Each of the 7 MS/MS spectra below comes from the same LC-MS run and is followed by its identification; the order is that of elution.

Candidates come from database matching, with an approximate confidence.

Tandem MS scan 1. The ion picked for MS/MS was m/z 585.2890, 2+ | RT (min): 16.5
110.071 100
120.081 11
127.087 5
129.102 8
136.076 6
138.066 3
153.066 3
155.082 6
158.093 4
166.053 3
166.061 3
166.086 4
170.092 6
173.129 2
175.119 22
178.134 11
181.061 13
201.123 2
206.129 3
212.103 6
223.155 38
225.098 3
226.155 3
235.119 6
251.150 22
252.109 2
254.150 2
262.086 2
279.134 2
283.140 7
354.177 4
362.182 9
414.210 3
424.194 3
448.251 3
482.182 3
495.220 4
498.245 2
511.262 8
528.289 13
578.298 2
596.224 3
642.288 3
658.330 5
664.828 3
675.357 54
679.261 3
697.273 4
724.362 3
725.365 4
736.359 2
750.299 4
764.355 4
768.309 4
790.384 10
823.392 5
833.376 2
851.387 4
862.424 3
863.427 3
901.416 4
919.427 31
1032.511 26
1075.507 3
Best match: HLEDFPNAAR
Conf.: high
Close rivals: none in contention
Modified residues: none | Species: Scylla paramamosain
Assignments: 175.119 = y1 | 528.289 = y5 | 675.357 = y6 | 790.384 = y7 | 919.427 = y8 | 1032.511 = y9 | 251.150 = b2 | 495.220 = b4 | 642.288 = b5 | 158.093 = y1-NH3 | 414.210 = y4-NH3 | 511.262 = y5-NH3 | 658.330 = y6-NH3 | 901.416 = y8-H2O | 362.182 = b3-H2O | 223.155 = a2 | 212.103 = internal-PN | 283.140 = internal-PNA | 354.177 = internal-PNAA | 110.071 = immonium H | 120.081 = immonium F

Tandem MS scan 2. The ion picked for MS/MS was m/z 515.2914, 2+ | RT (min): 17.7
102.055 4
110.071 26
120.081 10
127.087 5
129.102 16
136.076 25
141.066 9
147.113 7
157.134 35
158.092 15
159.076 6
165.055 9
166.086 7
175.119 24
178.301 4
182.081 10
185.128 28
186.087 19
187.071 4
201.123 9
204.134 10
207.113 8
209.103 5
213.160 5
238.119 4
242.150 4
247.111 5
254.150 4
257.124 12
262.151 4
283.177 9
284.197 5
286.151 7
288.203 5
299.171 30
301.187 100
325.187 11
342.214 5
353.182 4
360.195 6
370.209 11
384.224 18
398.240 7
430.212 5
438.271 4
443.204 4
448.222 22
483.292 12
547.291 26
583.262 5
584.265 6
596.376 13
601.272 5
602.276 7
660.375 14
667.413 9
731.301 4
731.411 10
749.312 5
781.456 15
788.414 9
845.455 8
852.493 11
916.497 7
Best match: IANAIVM(ox)PGK
Conf.: high
Close rivals: none in contention
Modified residues: oxidation on M7 | Species: Scylla paramamosain
Assignments: 147.113 = y1 | 204.134 = y2 | 301.187 = y3 | 448.222 = y4 | 547.291 = y5 | 660.375 = y6 | 731.411 = y7 | 845.455 = y8 | 916.497 = y9 | 185.128 = b2 | 299.171 = b3 | 370.209 = b4 | 483.292 = b5 | 129.102 = y1-H2O | 283.177 = y3-H2O | 384.224 = y4-CH4SO | 430.212 = y4-H2O | 596.376 = y6-CH4SO | 667.413 = y7-CH4SO | 781.456 = y8-CH4SO | 852.493 = y9-CH4SO | 353.182 = b4-NH3 | 157.134 = a2 | 342.214 = a4 | 158.092 = internal-AN-CO | 186.087 = internal-AN | 213.160 = internal-IV | 247.111 = internal-VM(ox) | 257.124 = internal-ANA | 284.197 = internal-AIV | 360.195 = internal-IVM(ox) | 398.240 = internal-NAIV

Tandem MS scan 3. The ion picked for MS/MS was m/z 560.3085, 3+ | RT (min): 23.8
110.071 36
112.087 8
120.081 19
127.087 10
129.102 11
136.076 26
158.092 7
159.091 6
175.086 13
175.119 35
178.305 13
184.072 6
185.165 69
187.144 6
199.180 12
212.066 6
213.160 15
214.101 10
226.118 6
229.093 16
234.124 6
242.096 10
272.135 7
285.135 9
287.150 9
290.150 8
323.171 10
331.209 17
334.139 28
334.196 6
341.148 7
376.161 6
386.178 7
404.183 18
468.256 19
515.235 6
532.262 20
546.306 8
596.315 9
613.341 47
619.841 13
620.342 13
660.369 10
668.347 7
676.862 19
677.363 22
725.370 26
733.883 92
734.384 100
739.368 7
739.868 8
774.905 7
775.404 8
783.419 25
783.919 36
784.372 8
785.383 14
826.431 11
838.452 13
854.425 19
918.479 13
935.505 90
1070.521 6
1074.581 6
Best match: IVNNFRPPQPLNNR
Conf.: high
Close rivals: none in contention
Modified residues: none | Species: Scylla paramamosain
Assignments: 175.119 = y1 | 613.341 = y5 | 838.452 = y7 | 935.505 = y8 | 468.256 = y8++ | 546.306 = y9++ | 619.841 = y10++ | 676.862 = y11++ | 733.883 = y12++ | 783.419 = y13++ | 213.160 = b2 | 158.092 = y1-NH3 | 272.135 = y2-NH3 | 386.178 = y3-NH3 | 596.315 = y5-NH3 | 918.479 = y8-NH3 | 1074.581 = y9-NH3 | 668.347 = y11-NH3++ | 725.370 = y12-NH3++ | 774.905 = y13-NH3++ | 185.165 = a2 | 226.118 = internal-PQ | 229.093 = internal-NN | 323.171 = internal-PPQ | 376.161 = internal-NNF | 532.262 = internal-NNFR | 112.087 = immonium R-NH3 | 120.081 = immonium F | 620.342 = y10++ M+1 | 677.363 = y11++ M+1 | 734.384 = y12++ M+1 | 775.404 = y13-NH3++ M+1 | 783.919 = y13++ M+1

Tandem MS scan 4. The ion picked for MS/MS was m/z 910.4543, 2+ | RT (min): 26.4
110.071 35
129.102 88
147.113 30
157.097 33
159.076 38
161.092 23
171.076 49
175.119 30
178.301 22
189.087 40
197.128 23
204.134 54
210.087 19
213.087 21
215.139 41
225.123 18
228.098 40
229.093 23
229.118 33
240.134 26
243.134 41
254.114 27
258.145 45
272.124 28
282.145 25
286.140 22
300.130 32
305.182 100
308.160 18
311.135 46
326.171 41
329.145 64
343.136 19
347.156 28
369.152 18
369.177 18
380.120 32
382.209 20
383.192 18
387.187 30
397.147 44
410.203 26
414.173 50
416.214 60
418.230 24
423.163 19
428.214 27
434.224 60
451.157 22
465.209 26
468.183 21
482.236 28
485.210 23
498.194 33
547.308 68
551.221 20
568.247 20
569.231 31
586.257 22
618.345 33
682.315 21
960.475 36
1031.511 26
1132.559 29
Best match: TSTGVEITAGGNNALETGK
Conf.: high
Close rivals: none in contention
Modified residues: none | Species: Scylla paramamosain
Assignments: 147.113 = y1 | 204.134 = y2 | 305.182 = y3 | 434.224 = y4 | 547.308 = y5 | 618.345 = y6 | 960.475 = y10 | 1031.511 = y11 | 1132.559 = y12 | 189.087 = b2 | 347.156 = b4 | 129.102 = y1-H2O | 416.214 = y4-H2O | 171.076 = b2-H2O | 272.124 = b3-H2O | 329.145 = b4-H2O | 428.214 = b5-H2O | 161.092 = a2 | 229.093 = internal-GGN | 240.134 = internal-TGV-H2O | 258.145 = internal-TGV | 286.140 = internal-GVE | 300.130 = internal-NNA | 343.136 = internal-GGNN | 387.187 = internal-TGVE

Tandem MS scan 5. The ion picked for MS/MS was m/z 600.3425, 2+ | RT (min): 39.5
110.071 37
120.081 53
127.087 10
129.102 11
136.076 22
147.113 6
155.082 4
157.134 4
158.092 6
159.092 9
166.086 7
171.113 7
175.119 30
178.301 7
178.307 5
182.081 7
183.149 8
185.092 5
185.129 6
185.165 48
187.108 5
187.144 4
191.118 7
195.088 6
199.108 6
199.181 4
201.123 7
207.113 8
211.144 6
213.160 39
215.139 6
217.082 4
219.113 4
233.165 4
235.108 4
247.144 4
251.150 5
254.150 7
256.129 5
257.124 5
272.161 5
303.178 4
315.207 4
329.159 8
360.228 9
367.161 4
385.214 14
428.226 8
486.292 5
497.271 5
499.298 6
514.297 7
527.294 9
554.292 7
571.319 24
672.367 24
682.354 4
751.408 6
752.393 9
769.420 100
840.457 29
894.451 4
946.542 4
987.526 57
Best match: LVFAPTGPLER
Conf.: high
Close rivals: none in contention
Modified residues: none | Species: Scylla paramamosain
Assignments: 175.119 = y1 | 514.297 = y4 | 571.319 = y5 | 672.367 = y6 | 769.420 = y7 | 385.214 = y7++ | 840.457 = y8 | 987.526 = y9 | 213.160 = b2 | 360.228 = b3 | 158.092 = y1-NH3 | 497.271 = y4-NH3 | 554.292 = y5-NH3 | 751.408 = y7-H2O | 752.393 = y7-NH3 | 185.165 = a2 | 127.087 = internal-GP-CO | 155.082 = internal-GP | 171.113 = internal-PT-CO | 183.149 = internal-PL-CO | 191.118 = internal-FA-CO | 199.108 = internal-PT | 211.144 = internal-PL | 219.113 = internal-FA | 247.144 = internal-VF | 256.129 = internal-PTG | 120.081 = immonium F

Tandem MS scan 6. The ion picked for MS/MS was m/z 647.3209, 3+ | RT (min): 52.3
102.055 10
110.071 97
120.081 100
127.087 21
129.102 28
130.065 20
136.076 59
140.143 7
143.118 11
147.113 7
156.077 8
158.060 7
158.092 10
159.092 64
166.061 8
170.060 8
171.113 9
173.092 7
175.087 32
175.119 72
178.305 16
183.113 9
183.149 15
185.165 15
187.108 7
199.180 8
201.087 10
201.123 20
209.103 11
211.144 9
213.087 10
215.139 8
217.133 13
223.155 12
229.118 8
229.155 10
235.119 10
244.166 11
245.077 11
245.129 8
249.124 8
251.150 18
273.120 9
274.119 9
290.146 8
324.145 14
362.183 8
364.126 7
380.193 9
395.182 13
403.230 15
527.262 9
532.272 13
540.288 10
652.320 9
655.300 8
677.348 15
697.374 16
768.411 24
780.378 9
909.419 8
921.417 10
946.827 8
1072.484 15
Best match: QETISVPLYEQYWQR
Conf.: fairly high
Close rivals: none in contention
Modified residues: none | Species: Scylla paramamosain
Assignments: 175.119 = y1 | 245.129 = y3++ | 652.320 = y4 | 780.378 = y5 | 909.419 = y6 | 1072.484 = y7 | 158.092 = y1-NH3 | 102.055 = immonium E | 136.076 = immonium Y | 159.092 = immonium W

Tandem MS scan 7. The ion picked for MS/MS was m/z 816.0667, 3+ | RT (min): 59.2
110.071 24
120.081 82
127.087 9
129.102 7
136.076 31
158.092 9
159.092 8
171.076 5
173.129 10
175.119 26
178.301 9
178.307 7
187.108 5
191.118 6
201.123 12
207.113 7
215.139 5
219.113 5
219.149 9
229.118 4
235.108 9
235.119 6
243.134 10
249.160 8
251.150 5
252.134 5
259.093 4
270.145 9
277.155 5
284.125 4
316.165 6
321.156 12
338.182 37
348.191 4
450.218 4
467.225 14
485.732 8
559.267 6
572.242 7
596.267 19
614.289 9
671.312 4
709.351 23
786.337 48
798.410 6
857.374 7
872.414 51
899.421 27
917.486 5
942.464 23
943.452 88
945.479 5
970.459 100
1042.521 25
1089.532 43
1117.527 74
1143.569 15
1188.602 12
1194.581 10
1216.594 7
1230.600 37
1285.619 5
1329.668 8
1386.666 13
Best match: GDQDRVDLAFVSTVAYLEEYR
Conf.: high
Close rivals: none in contention
Modified residues: none | Species: Scylla paramamosain
Assignments: 175.119 = y1 | 338.182 = y2 | 467.225 = y3 | 596.267 = y4 | 709.351 = y5 | 872.414 = y6 | 943.452 = y7 | 1042.521 = y8 | 1143.569 = y9 | 1230.600 = y10 | 1329.668 = y11 | 572.242 = b5 | 671.312 = b6 | 786.337 = b7 | 899.421 = b8 | 450.218 = b8++ | 970.459 = b9 | 485.732 = b9++ | 1117.527 = b10 | 559.267 = b10++ | 1216.594 = b11 | 158.092 = y1-NH3 | 321.156 = y2-NH3 | 1285.619 = b12-H2O | 1386.666 = b13-H2O | 942.464 = a9 | 1089.532 = a10 | 1188.602 = a11 | 173.129 = internal-TV-CO | 187.108 = internal-VS | 191.118 = internal-AF-CO | 201.123 = internal-TV | 207.113 = internal-AY-CO | 215.139 = internal-LE-CO | 219.113 = internal-AF | 229.118 = internal-DL | 235.108 = internal-AY | 243.134 = internal-LE | 249.160 = internal-YL-CO | 259.093 = internal-EE | 277.155 = internal-YL | 348.191 = internal-AYL | 120.081 = immonium F | 136.076 = immonium Y

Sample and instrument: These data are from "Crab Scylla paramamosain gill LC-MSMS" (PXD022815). Organism(s): Scylla paramamosain. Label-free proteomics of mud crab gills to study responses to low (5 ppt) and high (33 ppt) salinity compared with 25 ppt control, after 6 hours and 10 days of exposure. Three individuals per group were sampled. Proteins were proteolysed with trypsin. Fragmentation by HCD; spectra measured on Orbitrap Fusion Lumos.